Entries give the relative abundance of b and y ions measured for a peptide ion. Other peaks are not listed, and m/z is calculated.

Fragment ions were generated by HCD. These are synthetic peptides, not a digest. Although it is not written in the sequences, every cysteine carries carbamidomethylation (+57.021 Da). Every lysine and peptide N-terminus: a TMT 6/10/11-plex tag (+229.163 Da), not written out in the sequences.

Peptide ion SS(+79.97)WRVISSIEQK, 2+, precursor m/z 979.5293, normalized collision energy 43
317.202/34% (b1);376.276/100% (y1);504.334/80% (y2);633.377/49% (y3);644.893/10% (y9^2+);737.933/29% (y10^2+);746.461/18% (y4);833.493/23% (y5)
920.525/41% (y6);1033.609/16% (y7);1132.677/20% (y8)

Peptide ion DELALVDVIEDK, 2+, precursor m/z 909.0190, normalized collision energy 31
345.197/27% (b1);376.276/100% (y1);474.240/41% (b2);491.303/26% (y2);587.324/39% (b3);620.345/27% (y3);658.361/58% (b4);733.429/25% (y4)
771.445/51% (b5);832.498/42% (y5);870.513/33% (b6);947.525/43% (y6);985.540/48% (b7);1046.593/25% (y7);1084.609/23% (b8);1159.677/23% (y8)
1197.693/12% (b9);1230.714/22% (y9);1343.798/12% (y10);1441.762/16% (b11);1472.841/7% (y11)

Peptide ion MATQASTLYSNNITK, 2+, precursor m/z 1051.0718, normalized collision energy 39
361.211/85% (b1);376.276/76% (y1);432.248/73% (b2);477.323/100% (y2);533.295/51% (b3);590.407/25% (y3);661.354/77% (b4);704.450/22% (y4)
732.391/56% (b5);818.493/16% (y5);819.423/37% (b6);905.525/39% (y6);920.471/46% (b7);1033.555/37% (b8);1068.589/33% (y7);1181.673/13% (y8)
1196.618/20% (b9);1282.720/10% (y9);1283.650/11% (b10);1369.752/17% (y10);1397.693/5% (b11);1440.790/10% (y11);1511.736/7% (b12);1568.848/3% (y12)
1624.820/2% (b13)

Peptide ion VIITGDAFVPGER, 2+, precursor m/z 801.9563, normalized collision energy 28
175.119/33% (y1);304.162/1% (y2);329.239/100% (b1);361.183/2% (y3);442.323/66% (b2);458.236/50% (y4);555.407/40% (b3);557.304/6% (y5)
656.454/17% (b4);704.373/5% (y6);713.476/3% (b5);775.410/71% (y7);828.503/49% (b6);890.437/3% (y8);899.540/7% (b7);947.458/11% (y9)
1046.608/12% (b8);1048.506/19% (y10);1145.677/21% (b9);1161.590/18% (y11);1274.674/23% (y12)

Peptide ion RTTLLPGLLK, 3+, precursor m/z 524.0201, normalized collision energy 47
193.639/5% (b1^2+);244.163/5% (b2^2+);294.687/37% (b3^2+);351.229/21% (b4^2+);376.276/100% (y1);378.763/3% (y5^2+);386.271/11% (b1);407.771/12% (b5^2+)
456.297/6% (b6^2+);484.808/13% (b7^2+);487.319/3% (b2);489.360/73% (y2);541.350/1% (b8^2+);588.367/18% (b3);602.444/18% (y3);659.465/55% (y4)
701.451/32% (b4);756.518/34% (y5);814.535/11% (b5);911.588/1% (b6);968.609/8% (b7)

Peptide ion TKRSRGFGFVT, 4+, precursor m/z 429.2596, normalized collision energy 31
120.066/37% (y1);219.134/3% (y2);331.218/1% (b1);363.242/1% (b5^3+);431.271/1% (b7^3+);450.279/37% (b8^3+);499.301/100% (b9^3+);532.324/17% (b10^3+)
674.914/2% (b8^2+);748.449/6% (b9^2+)

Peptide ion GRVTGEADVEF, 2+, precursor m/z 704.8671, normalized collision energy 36
166.086/6% (y1);415.240/6% (b6^2+);443.293/1% (b2);450.759/2% (b7^2+);508.272/100% (b8^2+);557.806/7% (b9^2+);622.328/14% (b10^2+);829.473/4% (b6)
900.510/2% (b7);1015.537/26% (b8);1114.605/2% (b9);1243.648/2% (b10)